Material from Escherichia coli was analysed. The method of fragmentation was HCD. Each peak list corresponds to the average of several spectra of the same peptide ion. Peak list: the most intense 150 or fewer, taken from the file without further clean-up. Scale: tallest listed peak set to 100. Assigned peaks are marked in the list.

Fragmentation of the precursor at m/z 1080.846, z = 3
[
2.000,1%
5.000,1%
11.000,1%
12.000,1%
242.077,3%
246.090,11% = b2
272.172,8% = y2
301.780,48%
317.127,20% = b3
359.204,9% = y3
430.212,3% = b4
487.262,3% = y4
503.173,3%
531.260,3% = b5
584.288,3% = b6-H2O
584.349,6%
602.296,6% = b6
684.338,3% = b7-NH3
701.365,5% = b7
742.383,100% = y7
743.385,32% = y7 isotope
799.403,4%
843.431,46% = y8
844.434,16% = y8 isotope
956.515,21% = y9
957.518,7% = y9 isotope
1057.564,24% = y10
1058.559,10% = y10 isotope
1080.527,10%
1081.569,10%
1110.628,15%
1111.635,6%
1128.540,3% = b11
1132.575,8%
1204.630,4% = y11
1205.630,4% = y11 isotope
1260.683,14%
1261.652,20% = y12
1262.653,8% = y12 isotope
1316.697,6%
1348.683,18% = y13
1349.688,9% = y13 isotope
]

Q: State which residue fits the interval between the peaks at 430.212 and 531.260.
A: It works out to 101.048, which fits threonine (T) (residue mass 101.048).

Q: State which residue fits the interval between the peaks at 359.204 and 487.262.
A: The gap amounts to 128.058; the matching residue is glutamine (Q) at residue mass 128.059.

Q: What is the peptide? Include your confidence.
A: MNALTAVQNNAVDSGQDYSGFTLTPSAQSPR
Chance of being right: 99%

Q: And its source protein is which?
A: Glutarate 2-hydroxylase (glaH, P76621), residues 1 to 31.

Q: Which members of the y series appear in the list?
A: y2, y3, y4, y7, y8, y9, y10, y11, y12 and y13.

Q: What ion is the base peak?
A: m/z 742.383 corresponds to y7, i.e. the last 7 residues (PSAQSPR), charge 1+.